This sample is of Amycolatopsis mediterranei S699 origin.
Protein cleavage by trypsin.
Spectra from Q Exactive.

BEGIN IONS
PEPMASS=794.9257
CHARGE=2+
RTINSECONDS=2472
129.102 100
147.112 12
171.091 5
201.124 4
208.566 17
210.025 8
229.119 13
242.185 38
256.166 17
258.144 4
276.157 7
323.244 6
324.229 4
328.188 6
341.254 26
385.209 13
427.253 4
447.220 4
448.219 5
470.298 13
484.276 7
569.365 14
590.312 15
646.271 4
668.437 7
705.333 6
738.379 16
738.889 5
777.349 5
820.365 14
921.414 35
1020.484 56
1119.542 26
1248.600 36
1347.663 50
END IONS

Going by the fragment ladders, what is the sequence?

With m/z 794.9257 and charge 2+, the precursor has a neutral mass of 1587.837 Da.

y ions: C-terminus first, starting mass water plus a proton (19.018):
y1 147.112: +128.094 = K
y2 276.157: +129.045 = E
y? 590.312: +314.155 = a gap that may be K + W, or Q + W (this step gives no order)
y? 705.333: +115.021 = D
y? 820.365: +115.032 = D
y? 921.414: +101.049 = T
y? 1020.484: +99.070 = V
y? 1119.542: +99.058 = V
y? 1248.600: +129.058 = E
y? 1347.663: +99.063 = V
End of the y ladder to MH+: 241.18 = a gap that may be K + L/I (this step gives no order)

The b series goes from the N-terminus, and its starting value is a proton (1.007):
b2 242.185: +241.178 = a gap that may be K + L/I (this step gives no order)
b3 341.254: +99.069 = V
b4 470.298: +129.044 = E
b5 569.365: +99.067 = V
b6 668.437: +99.072 = V

These steps get as far as [241.178 Da]VEVVTDD[314.155 Da]EK, leaving the gaps open.

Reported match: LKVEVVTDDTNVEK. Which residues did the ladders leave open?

The gap of 241.178 is LK, calculated 241.179.
The gap of 314.155 is TNV, calculated 314.159.
The peptide's calculated mass is 1587.836 Da.

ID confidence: confident, 99%
Annotation: {"y1-H2O+": 129.10, "y1+": 147.11, "VT internal": 201.12, "VE internal": 229.12, "b2+": 242.19, "y2-H2O+": 258.14, "y2+": 276.16, "b3-H2O+": 323.24, "b3-NH3+": 324.23, "VEV internal": 328.19, "b3+": 341.25, "VEVV internal": 427.25, "b4+": 470.30, "b5+": 569.37, "y5+": 590.31, "b6+": 668.44, "y6+": 705.33, "y13++": 738.38, "y7+": 820.37, "y8+": 921.41, "y9+": 1020.48, "y10+": 1119.54, "y11+": 1248.60, "y12+": 1347.66}